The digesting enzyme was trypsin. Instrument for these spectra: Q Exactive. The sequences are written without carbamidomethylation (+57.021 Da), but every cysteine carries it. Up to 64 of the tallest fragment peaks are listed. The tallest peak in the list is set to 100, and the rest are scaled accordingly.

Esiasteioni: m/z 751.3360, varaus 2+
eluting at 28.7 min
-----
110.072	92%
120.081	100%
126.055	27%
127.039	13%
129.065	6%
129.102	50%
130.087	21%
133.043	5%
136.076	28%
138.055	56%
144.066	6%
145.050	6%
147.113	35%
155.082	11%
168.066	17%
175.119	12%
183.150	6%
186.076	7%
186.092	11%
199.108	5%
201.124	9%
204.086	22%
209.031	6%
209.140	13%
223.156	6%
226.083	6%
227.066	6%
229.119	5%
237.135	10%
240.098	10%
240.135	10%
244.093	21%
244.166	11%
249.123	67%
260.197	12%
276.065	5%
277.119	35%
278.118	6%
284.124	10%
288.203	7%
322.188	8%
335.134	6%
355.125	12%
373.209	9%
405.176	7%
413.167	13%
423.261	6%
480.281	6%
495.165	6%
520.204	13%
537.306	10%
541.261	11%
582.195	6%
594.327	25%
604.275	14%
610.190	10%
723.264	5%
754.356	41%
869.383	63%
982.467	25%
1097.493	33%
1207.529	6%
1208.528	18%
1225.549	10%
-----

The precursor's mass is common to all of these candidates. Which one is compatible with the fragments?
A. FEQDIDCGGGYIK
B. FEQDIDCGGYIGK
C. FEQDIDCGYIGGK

Selected: A, FEQDIDCGGGYIK. Count the b and y ions that match: 14 for A, 12 for B and 11 for C.

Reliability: near certain, 99%
Ions assigned: 120.08 immonium F; 249.12 a2; 869.38 y8; 129.10 y1-H2O; 754.36 y7; 147.11 y1; 277.12 b2; 1097.49 y10; 136.08 immonium Y; 594.33 y6; 982.47 y9; 130.09 y1-NH3; 244.09 int(QD); 1208.53 y11-NH3; 604.28 y11-H2O²⁺; 520.20 b4; 260.20 y2; 537.31 y5; 1225.55 y11; 201.12 int(DI-CO); 405.18 b3; 480.28 y4; 423.26 y3; 335.13 int(GGGY); 133.04 immonium C(cam); 229.12 int(DI); 276.07 int(DC)